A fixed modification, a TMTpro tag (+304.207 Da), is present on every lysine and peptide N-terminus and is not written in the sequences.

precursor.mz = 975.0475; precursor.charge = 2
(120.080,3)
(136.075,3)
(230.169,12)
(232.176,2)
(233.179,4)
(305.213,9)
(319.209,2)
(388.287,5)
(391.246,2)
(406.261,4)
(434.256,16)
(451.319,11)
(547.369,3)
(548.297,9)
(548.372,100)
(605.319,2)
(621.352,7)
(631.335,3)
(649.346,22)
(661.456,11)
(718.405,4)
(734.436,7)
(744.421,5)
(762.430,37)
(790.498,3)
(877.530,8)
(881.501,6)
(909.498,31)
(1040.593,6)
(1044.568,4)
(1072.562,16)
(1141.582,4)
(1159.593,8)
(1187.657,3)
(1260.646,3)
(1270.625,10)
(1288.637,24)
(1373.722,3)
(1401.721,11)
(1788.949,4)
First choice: ENTLFYSEIPK 99%
PTMs: only the fixed ones
Elemental formula: C78[13C]14H143N15[15N]4O26
Calculated monoisotopic mass: 1948.0803 Da
Precursor error: +0.1 ppm
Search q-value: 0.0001
Protein: Dipeptidyl peptidase 8 (Dpp8, Q80YA7)
Location: 104-114
Taxon: Mus musculus
Precursor neutral mass: 1948.080 Da
What each peak is:
- y1, 451.32
- y2, 548.37
- y3, 661.46
- y4, 790.50
- y5, 877.53
- y6, 1040.59
- y7, 1187.66
- b1, 434.26
- b2, 548.30
- b3, 649.35
- b4, 762.43
- b5, 909.50
- b6, 1072.56
- b7, 1159.59
- b8, 1288.64
- b9, 1401.72
- b3-H2O, 631.34
- b4-H2O, 744.42
- b7-H2O, 1141.58
- b8-H2O, 1270.63
- a1, 406.26
- a3, 621.35
- a4, 734.44
- a5, 881.50
- a6, 1044.57
- a8, 1260.65
- a9, 1373.72
- imm(F), 120.08
- imm(Y), 136.08
- whole tag, 305.21

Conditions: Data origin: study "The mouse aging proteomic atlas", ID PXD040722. This sample is of Mus musculus origin. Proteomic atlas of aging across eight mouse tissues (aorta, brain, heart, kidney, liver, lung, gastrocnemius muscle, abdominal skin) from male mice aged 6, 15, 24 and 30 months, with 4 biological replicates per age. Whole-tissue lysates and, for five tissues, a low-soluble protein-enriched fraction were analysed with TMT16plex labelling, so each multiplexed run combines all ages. Proteins were cut into peptides with trypsin. Measured on Orbitrap Fusion Lumos.